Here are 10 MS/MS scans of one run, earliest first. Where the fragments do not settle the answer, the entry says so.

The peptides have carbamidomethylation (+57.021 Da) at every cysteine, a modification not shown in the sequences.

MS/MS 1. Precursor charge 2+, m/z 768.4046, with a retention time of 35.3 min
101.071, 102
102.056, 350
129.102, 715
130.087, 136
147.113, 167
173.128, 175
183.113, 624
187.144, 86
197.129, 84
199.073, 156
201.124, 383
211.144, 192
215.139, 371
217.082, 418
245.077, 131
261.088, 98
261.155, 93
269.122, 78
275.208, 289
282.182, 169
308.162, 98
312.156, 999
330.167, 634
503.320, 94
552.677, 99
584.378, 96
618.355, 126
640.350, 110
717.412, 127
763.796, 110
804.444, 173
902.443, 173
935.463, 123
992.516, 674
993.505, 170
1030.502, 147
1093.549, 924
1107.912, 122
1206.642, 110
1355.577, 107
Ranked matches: {"LSELTGMSVDEVKK": 0.99}
Mods: none
Precursor mass error: +2.2 ppm
Intensity explained: 79%
Cleavages seen: 10 of 13
Marked peaks:
147.113 y1
275.208 y2
503.320 y4
618.355 y5
717.412 y6
804.444 y7
992.516 y9
1093.549 y10
1206.642 y11
201.124 b2
330.167 b3
129.102 y1-H2O
130.087 y1-NH3
183.113 b2-H2O
312.156 b3-H2O
173.128 a2
187.144 internal LT-CO
197.129 internal LT-H2O
199.073 internal SE-H2O
215.139 internal LT
217.082 internal SE
245.077 internal DE
102.056 E immonium

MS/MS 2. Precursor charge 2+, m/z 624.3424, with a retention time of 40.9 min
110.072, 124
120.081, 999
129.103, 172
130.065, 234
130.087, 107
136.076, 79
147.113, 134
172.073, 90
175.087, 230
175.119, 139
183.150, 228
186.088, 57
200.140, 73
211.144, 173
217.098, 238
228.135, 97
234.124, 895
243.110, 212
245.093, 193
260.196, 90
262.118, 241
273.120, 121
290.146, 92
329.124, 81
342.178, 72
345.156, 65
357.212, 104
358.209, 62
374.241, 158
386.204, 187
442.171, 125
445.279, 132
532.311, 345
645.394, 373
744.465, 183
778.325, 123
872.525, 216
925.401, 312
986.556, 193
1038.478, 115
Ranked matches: {"NFNGAVLSANIK": 0.99}
Mods: none
Precursor mass error: +2.6 ppm
Intensity explained: 69%
Cleavages seen: 9 of 11
Marked peaks:
147.113 y1
260.196 y2
374.241 y3
445.279 y4
532.311 y5
645.394 y6
744.465 y7
872.525 y9
986.556 y10
262.118 b2
129.103 y1-H2O
130.087 y1-NH3
357.212 y3-NH3
245.093 b2-NH3
234.124 a2
172.073 internal NG
186.088 internal AN
200.140 internal NI-CO
228.135 internal NI
243.110 internal NGA
273.120 internal SAN
342.178 internal NGAV
386.204 internal LSAN
120.081 F immonium

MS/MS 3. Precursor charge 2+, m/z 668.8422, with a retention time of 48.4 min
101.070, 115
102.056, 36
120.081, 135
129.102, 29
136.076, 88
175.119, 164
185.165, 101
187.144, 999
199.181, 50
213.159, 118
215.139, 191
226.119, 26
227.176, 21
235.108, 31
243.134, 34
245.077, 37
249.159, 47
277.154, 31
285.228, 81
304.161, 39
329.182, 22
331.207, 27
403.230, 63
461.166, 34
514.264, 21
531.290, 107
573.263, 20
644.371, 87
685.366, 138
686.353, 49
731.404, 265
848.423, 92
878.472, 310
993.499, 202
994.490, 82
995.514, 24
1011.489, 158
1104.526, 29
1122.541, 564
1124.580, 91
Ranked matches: {"TLEDFSIQVER": 0.99}
Mods: none
Precursor mass error: +2.1 ppm
Intensity explained: 73%
Cleavages seen: 9 of 10
Marked peaks:
175.119 y1
304.161 y2
403.230 y3
531.290 y4
644.371 y5
731.404 y6
878.472 y7
993.499 y8
1122.541 y9
215.139 b2
514.264 y4-NH3
1104.526 y9-H2O
187.144 a2
235.108 internal FS
243.134 internal LE
245.077 internal ED
329.182 internal SIQ
101.070 Q immonium
102.056 E immonium
120.081 F immonium
Probable co-eluting peptide: LVIYYPQEVGR (2+, m/z 668.87): b2 213.159, y3 331.207, y6 685.366, y7 848.423, y8 1011.489, y9 1124.580

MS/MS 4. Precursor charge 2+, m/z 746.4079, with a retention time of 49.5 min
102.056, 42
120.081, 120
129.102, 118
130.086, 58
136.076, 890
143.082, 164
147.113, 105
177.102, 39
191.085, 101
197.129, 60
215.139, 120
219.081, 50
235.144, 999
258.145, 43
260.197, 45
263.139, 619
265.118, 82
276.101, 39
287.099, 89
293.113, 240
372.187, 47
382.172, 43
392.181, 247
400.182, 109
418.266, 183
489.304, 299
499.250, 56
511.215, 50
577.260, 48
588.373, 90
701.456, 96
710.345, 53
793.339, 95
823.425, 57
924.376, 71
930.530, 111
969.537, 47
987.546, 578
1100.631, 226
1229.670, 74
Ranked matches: {"VYEIGGGDLVAGTIK": 0.99}
Mods: none
Precursor mass error: +2.1 ppm
Intensity explained: 82%
Cleavages seen: 10 of 14
Marked peaks:
147.113 y1
260.197 y2
418.266 y4
489.304 y5
588.373 y6
701.456 y7
930.530 y10
987.546 y11
1100.631 y12
1229.670 y13
263.139 b2
392.181 b3
129.102 y1-H2O
130.086 y1-NH3
969.537 y11-H2O
235.144 a2
197.129 internal TI-H2O
215.139 internal TI
265.118 internal YE-CO
287.099 internal GGGD
293.113 internal YE
102.056 E immonium
136.076 Y immonium
Probable co-eluting peptide: SMGFM[+15.9949]MSEWDEK (2+, m/z 747.29): b2 219.081, b3 276.101, y4 577.260, y6 793.339, y7 924.376

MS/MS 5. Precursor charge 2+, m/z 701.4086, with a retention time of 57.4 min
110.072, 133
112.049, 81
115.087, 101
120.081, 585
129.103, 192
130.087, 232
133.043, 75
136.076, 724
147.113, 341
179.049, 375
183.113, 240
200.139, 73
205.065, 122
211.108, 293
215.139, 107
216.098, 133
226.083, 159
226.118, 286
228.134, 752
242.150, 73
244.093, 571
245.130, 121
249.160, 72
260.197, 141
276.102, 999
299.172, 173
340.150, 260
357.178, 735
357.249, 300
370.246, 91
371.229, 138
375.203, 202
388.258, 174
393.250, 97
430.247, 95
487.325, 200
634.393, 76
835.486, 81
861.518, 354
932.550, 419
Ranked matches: {"INELAGGLFVQIK": 0.99}
Mods: none
Precursor mass error: -0.1 ppm
Intensity explained: 61%
Cleavages seen: 9 of 12
Marked peaks:
147.113 y1
260.197 y2
388.258 y3
487.325 y4
634.393 y5
861.518 y8
932.550 y9
228.134 b2
357.178 b3
129.103 y1-H2O
130.087 y1-NH3
370.246 y3-H2O
371.229 y3-NH3
211.108 b2-NH3
340.150 b3-NH3
200.139 a2
216.098 internal NE-CO
226.083 internal NE-H2O
242.150 internal QI
244.093 internal NE
299.172 internal LAGG
375.203 internal FVQ
120.081 F immonium

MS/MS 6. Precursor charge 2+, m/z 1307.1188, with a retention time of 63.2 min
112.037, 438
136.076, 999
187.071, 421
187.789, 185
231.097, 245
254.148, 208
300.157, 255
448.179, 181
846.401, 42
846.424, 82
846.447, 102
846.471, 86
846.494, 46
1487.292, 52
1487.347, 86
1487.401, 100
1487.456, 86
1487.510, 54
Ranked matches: {"EGIYAETGMGCTGPVIMVSGEDIVK": 0.60, "another sequence or form": 0.40}
Marked peaks:
846.447 y8
187.071 b2
300.157 b3
231.097 internal ET
254.148 internal GPV
136.076 Y immonium

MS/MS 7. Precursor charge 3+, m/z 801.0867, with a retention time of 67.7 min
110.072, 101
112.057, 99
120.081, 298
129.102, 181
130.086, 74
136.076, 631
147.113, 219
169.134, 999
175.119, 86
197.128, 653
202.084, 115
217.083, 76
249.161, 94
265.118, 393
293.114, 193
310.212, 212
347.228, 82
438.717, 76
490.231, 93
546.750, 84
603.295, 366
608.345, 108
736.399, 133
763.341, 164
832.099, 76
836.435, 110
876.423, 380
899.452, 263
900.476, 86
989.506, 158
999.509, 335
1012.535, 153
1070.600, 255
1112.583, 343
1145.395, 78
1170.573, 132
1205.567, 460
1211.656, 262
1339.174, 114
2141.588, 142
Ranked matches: {"LPLHGNDEITDLALYFNNTIK": 0.90}
Mods: none
Precursor mass error: +2.4 ppm
Intensity explained: 39%
Cleavages seen: 7 of 20
Marked peaks:
147.113 y1
736.399 y6
899.452 y7
1012.535 y8
876.423 b8
438.717 b8 2+
989.506 b9
1205.567 b11
603.295 b11 2+
129.102 y1-H2O
130.086 y1-NH3
110.072 H immonium
120.081 F immonium
136.076 Y immonium

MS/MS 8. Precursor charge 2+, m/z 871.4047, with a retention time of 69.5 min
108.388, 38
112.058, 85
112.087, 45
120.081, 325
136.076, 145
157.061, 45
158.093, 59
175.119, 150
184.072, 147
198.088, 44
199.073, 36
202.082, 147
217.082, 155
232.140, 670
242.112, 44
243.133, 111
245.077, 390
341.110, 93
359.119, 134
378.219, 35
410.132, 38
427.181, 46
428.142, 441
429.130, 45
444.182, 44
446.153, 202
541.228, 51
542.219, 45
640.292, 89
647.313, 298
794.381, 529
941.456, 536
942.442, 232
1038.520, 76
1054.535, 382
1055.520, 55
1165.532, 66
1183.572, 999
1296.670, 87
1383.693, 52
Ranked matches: {"DENSIEIFFSVNDGR": 0.99}
Mods: none
Precursor mass error: -0.4 ppm
Intensity explained: 84%
Cleavages seen: 10 of 14
Marked peaks:
175.119 y1
232.140 y2
647.313 y6
794.381 y7
941.456 y8
1054.535 y9
1183.572 y10
1296.670 y11
1383.693 y12
245.077 b2
359.119 b3
446.153 b4
158.093 y1-NH3
444.182 y4-NH3
341.110 b3-H2O
428.142 b4-H2O
429.130 b4-NH3
541.228 b5-H2O
217.082 a2
184.072 internal NS-H2O
202.082 internal NS
243.133 internal IE
112.087 R-NH3 immonium
120.081 F immonium

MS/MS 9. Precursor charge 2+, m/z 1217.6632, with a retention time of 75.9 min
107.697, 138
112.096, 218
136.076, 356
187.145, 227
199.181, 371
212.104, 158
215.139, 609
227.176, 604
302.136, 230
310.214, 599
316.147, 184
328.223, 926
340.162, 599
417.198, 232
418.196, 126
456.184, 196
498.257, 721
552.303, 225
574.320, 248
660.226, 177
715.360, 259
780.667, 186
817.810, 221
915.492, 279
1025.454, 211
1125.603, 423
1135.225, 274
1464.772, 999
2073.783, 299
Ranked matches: {"LLTLSDVIDPNQPITVYEYIK": 0.90}
Mods: none
Precursor mass error: +3.1 ppm
Intensity explained: 69%
Cleavages seen: 6 of 20
Marked peaks:
552.303 y4
715.360 y5
915.492 y7
1464.772 y12
227.176 b2
328.223 b3
310.214 b3-H2O
199.181 a2
187.145 internal LT-CO
212.104 internal PN
215.139 internal LT
302.136 internal SDV
316.147 internal LSD
340.162 internal PNQ
417.198 internal TLSD
574.320 internal PITVY
136.076 Y immonium

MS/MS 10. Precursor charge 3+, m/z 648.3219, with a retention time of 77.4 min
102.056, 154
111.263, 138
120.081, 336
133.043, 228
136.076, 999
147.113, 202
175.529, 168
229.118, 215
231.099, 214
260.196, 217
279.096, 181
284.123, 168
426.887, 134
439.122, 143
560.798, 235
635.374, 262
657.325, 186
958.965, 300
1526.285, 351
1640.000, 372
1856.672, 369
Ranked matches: {"YDCVEALTENLDLFLK": 0.90}
Mods: only the fixed ones
Precursor mass error: +2.3 ppm
Intensity explained: 53%
Cleavages seen: 5 of 15
Marked peaks:
147.113 y1
260.196 y2
635.374 y5
279.096 b2
439.122 b3
229.118 internal VE
102.056 E immonium
120.081 F immonium
133.043 C(cam) immonium
136.076 Y immonium

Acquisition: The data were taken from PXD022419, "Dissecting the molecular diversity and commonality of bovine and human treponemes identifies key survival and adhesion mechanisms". Recorded for this sample: organism: Treponema pedis; material: cell pellet. Proteolysis was carried out with trypsin. Analysis was carried out on Q Exactive.